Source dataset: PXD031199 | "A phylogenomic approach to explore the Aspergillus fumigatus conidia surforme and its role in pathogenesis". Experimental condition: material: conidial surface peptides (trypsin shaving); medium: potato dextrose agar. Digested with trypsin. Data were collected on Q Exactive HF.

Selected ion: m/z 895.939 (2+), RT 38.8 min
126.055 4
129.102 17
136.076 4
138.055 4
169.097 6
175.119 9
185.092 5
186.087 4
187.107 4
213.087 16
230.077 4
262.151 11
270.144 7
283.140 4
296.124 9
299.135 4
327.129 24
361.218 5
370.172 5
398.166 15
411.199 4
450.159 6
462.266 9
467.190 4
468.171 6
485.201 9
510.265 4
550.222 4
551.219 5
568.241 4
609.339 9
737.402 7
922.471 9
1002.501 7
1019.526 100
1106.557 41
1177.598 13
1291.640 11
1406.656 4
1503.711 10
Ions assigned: y_9 at 1019.526, y_10 at 1106.557, internal PDN at 327.129, internal PD at 213.087, internal PDNA at 398.166, y_11 at 1177.598, y_2 at 262.151, y_12 at 1291.640, y_14 at 1503.711, y_5 at 609.339, y_8 at 922.471, y_1 at 175.119, y_4 at 462.266, internal PDNAS at 485.201, b_3-H2O at 270.144, y_6 at 737.402, y_9-NH3 at 1002.501, b_2-H2O at 169.097, internal SP at 185.092, y_3 at 361.218, internal NASP at 370.172, internal NA at 186.087, y_13 at 1406.656, internal PGQ at 283.140, y_9(2+) at 510.265, internal PGQQ at 411.199, b_2 at 187.107, internal DN at 230.077
Likeliest peptide: VSTPDNASPGQQFTVSR
Posterior probability: 99%
Other contenders: nothing close
Mods: none
Elemental formula: C75H119N23O28
Neutral mass: 1789.863 Da
Order not fixed by the main ion series: V1-S2, G10-Q11